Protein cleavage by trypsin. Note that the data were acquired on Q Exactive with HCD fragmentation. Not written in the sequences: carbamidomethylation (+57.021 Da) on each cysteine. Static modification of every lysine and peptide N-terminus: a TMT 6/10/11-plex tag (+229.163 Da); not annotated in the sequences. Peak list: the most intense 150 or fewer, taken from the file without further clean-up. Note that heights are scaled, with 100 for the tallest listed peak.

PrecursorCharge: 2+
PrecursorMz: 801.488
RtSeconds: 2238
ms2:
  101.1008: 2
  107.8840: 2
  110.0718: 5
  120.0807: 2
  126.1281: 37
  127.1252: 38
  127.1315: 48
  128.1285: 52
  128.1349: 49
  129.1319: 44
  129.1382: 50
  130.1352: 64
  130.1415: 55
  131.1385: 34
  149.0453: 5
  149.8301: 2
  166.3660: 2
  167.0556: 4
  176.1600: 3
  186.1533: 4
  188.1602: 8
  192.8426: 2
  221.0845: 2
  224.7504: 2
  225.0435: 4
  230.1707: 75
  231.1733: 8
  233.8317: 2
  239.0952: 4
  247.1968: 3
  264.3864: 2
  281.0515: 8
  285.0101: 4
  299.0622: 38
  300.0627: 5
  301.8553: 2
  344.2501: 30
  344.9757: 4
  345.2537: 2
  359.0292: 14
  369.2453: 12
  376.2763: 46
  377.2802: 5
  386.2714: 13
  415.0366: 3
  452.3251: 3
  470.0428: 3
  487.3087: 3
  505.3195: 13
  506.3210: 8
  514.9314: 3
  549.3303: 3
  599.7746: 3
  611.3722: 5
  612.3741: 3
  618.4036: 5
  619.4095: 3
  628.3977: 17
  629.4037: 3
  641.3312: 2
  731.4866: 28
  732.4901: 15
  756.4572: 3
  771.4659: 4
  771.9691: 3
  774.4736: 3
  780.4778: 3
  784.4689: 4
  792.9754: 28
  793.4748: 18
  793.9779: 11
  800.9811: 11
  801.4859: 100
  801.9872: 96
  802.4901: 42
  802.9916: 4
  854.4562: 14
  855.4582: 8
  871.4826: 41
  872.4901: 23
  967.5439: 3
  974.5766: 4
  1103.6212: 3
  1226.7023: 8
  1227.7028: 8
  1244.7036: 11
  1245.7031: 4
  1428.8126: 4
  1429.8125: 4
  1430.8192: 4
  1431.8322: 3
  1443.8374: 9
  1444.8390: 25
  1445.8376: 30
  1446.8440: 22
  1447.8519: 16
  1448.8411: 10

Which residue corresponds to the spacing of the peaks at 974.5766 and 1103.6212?
They sit 129.0446 apart, and that matches glutamate (E) (residue mass 129.0426).

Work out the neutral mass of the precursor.
By the relation M = (m/z − 1.00728) × 2, M is 1600.961 Da.

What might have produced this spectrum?
RIEQDLLEK
Conf.: very strong
Also possible: none close

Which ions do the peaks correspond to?
126.1281 tag reporter; 127.1252 tag reporter; 127.1315 tag reporter; 128.1285 tag reporter; 128.1349 tag reporter; 129.1319 tag reporter; 129.1382 tag reporter; 130.1352 tag reporter; 130.1415 tag reporter; 131.1385 tag reporter; 230.1707 cleaved tag; 231.1733 cleaved tag iso1; 376.2763 y1; 377.2802 y1 iso1; 386.2714 b1; 487.3087 y2-18; 505.3195 y2; 506.3210 y2 iso1; 549.3303 b7^2+; 611.3722 b3-17; 612.3741 b3-17 iso1; 618.4036 y3; 619.4095 y3 iso1; 628.3977 b3; 629.4037 b3 iso1; 731.4866 y4; 732.4901 y4 iso1; 756.4572 b4; 792.9754 parent-17^2+; 793.4748 parent-17^2+ iso1; 793.9779 parent-17^2+ iso2; 801.4859 parent^2+; 801.9872 parent^2+ iso1; 802.4901 parent^2+ iso2; 802.9916 parent^2+ iso3; 854.4562 b5-17; 855.4582 b5-17 iso1; 871.4826 b5; 872.4901 b5 iso1; 967.5439 b6-17; 974.5766 y6; 1103.6212 y7; 1226.7023 b8; 1227.7028 b8 iso1

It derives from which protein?
Nexilin (Nexn, Q7TPW1), residues 64 to 72.

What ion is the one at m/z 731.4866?
m/z 731.4866 is due to y4, that is, the last 4 residues (LLEK), charge 1+.